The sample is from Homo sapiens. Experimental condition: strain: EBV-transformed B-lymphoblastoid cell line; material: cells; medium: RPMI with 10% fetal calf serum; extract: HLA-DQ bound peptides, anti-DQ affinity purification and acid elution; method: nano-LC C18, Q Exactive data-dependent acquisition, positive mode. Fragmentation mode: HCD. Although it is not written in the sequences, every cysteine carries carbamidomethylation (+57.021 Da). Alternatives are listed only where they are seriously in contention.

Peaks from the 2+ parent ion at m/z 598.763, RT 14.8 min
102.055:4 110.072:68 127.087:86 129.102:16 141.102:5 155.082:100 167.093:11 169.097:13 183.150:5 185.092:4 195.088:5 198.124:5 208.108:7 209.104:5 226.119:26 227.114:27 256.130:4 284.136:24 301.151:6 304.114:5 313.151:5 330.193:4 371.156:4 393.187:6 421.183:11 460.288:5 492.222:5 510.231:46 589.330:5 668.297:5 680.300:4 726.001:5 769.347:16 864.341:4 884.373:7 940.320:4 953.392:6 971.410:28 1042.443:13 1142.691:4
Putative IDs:
1. GPASDTASPEGHA (prob. 99%)
Modifications: none; Elemental formula: C48H73N15O21; Monoisotopic mass: 1195.5105 Da; Share of listed intensity explained: 89%; Cleavages seen: 8 of 12; Source protein: L-amino-acid oxidase (IL4I1, Q96RQ9); Location: 509-521; Precursor neutral mass: 1195.511 Da; Order not fixed by the main ion series: G1-P2, A7-S8, P9-E10, H12-A13
Peak labels: b2 155.082; a2 127.087; immonium H 110.072; y5 510.231; y10 971.410; y2 227.114; b3 226.119; y3 284.136; y8 769.347; y11 1042.443; int. PA 169.097; int. GH-28 167.093; int. PEGH 421.183; y9 884.373; b3-18 208.108; y10-18 953.392; y7 668.297; int. GH 195.088; a3 198.124; int. PA-28 141.102; int. SDT 304.114; y5-18 492.222; b4 313.151; y2-18 209.104; immonium E 102.055; int. PAS 256.130; int. SP 185.092; int. PASD 371.156